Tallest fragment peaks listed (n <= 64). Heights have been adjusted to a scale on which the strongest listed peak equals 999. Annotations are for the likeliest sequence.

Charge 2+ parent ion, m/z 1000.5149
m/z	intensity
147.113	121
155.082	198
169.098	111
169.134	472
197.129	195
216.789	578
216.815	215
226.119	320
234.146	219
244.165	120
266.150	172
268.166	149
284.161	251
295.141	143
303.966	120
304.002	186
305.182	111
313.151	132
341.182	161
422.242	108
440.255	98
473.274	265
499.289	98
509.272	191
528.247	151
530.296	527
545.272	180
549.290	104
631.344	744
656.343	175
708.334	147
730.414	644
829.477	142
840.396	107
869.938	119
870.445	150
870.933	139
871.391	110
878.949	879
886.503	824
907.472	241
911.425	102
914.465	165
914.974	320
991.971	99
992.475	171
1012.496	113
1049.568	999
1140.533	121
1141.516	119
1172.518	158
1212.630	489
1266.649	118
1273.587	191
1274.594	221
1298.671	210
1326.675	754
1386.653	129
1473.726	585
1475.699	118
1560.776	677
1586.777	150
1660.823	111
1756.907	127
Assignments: y1 147.113 | y2 234.146 | y3 305.182 | y5 473.274 | y6 530.296 | y7 631.344 | y8 730.414 | y9 829.477 | y10 886.503 | y11 1049.568 | y12 1212.630 | y13 1326.675 | y15 1560.776 | y17 1756.907 | y17^2+ 878.949 | y18^2+ 914.465 | b4 341.182 | b5 440.255 | y17-NH3^2+ 870.445 | b2-H2O 155.082 | b3-H2O 226.119 | b5-H2O 422.242 | b6-H2O 509.272 | b7-H2O 656.343 | int. AP 169.098 | int. PV-CO 169.134 | int. PV 197.129 | int. PVS-H2O 266.150 | int. APV 268.166 | int. PVS 284.161 | int. PVSFN 545.272 | int. PVSFNY 708.334 | y18^2+ 13C 914.974
Putative IDs:
1) ATAPVSFNYYGVVTGPAASK, probability 99%
Mods: none | Chemical formula: C92H138N22O28 | Theoretical neutral mass: 1999.0051 Da | Mass error: +5.1 ppm | Matched intensity: 68% | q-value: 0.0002 | Measured neutral mass: 1999.015 Da | Order not fixed by the main ion series: A1-T2, S6-F7, P16-A17

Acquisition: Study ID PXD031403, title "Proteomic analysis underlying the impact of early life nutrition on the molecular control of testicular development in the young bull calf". The sample under study is from Bos taurus. Experimental condition: material: testes parenchyma. The sample was digested using trypsin. How were the spectra acquired? On Q Exactive, using HCD.